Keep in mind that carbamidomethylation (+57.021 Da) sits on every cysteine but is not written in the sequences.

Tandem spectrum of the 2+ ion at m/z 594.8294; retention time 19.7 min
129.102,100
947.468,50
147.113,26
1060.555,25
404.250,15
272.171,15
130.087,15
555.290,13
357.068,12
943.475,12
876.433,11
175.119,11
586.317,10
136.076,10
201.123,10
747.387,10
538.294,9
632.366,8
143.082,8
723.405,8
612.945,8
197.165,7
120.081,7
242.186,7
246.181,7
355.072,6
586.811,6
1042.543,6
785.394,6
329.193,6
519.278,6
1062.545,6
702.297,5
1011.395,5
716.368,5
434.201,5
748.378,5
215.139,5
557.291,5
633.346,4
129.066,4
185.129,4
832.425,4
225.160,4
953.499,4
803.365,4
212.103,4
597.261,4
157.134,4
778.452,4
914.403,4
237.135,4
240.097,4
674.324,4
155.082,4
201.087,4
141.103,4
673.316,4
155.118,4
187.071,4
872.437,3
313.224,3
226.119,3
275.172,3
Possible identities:
1) KLAEDIDSAVK - 0.99
Chemical formula: C51H89N13O19
Calculated monoisotopic mass: 1187.6398 Da
Mass error: +3.8 ppm
Matched intensity: 55%
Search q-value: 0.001
Annotation:
m/z 129.102: y1-H2O
m/z 130.087: y1-NH3
m/z 147.113: y1
m/z 225.160: b2-NH3
m/z 242.186: b2
m/z 246.181: y2
m/z 313.224: b3
m/z 404.250: y4
m/z 519.278: y5
m/z 557.291: b5
m/z 586.317: prec-NH3^2
m/z 632.366: y6
m/z 747.387: y7
m/z 872.437: b8
m/z 876.433: y8
m/z 943.475: b9
m/z 947.468: y9
m/z 1042.543: b10
m/z 1060.555: y10

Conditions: Source species: Arabidopsis thaliana. Sample conditions: strain: Col-0; genotype: wild type; material: thylakoid stroma lamellae fraction. Protease for the digest: trypsin. Acquisition details: instrument Q Exactive, fragmentation HCD.